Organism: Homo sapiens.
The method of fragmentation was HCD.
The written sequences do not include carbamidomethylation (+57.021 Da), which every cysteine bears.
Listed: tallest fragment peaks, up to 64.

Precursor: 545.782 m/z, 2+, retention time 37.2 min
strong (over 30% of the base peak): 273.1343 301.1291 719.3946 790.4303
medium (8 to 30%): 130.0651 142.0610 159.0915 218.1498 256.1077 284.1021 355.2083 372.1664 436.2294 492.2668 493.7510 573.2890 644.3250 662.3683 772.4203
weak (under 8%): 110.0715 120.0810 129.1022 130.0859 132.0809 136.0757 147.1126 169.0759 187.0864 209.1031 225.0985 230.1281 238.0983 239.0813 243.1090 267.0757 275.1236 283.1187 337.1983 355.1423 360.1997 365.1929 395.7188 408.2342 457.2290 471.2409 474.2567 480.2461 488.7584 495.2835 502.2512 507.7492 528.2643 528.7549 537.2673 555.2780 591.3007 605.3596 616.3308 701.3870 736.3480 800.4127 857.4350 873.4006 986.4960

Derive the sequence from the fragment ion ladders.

The neutral mass calculated from the precursor m/z 545.782 and charge 2+ is 1089.549 Da.

y-ion series, C-terminus onward, starting at 19.018 (water plus a proton):
y1 147.1126: +128.0948 = K
y2 218.1498: +71.0372 = A
y3 355.2083: +137.0585 = H
y4 492.2668: +137.0585 = H
y6 662.3683: +170.1015 = a mass that would fit A + V, or G + L/I
y7 719.3946: +57.0263 = G
y8 790.4303: +71.0357 = A
Subtract the last y ion from the whole peptide (MH+): 300.13 = a mass that would fit H + Y, or N + W

Starting from a proton (1.007), the b series reads from the N-terminus:
b2 301.1291: +300.1218 = a mass that would fit H + Y, or N + W
b3 372.1664: +71.0373 = A
b? 736.3480: +364.1816 = a gap of unknown composition
From the last b ion to the whole peptide (MH+ - H2O): 336.20 = a gap of unknown composition

What the steps support is <300.1218>AG<170.1015>HHAK; they leave the rest open.

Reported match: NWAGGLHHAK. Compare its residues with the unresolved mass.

NW weighs 300.122, for the gap of 300.1218.
GL weighs 170.106, for the gap of 170.1015.
Total: 1089.547 Da calculated, 1089.549 Da from the precursor.

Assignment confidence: 99%
Explained peaks:
147.1126	y1
218.1498	y2
355.2083	y3
492.2668	y4
662.3683	y6
719.3946	y7
360.1997	y7++
790.4303	y8
395.7188	y8++
488.7584	y9++
301.1291	b2
372.1664	b3
736.3480	b7
129.1022	y1-H2O
130.0859	y1-NH3
337.1983	y3-H2O
474.2567	y4-H2O
480.2461	y9-NH3++
283.1187	b2-H2O
284.1021	b2-NH3
355.1423	b3-NH3
273.1343	a2
537.2673	prec-NH3++
209.1031	internal HA
275.1236	internal HH
365.1929	internal GGLH
110.0715	imm H
159.0915	imm W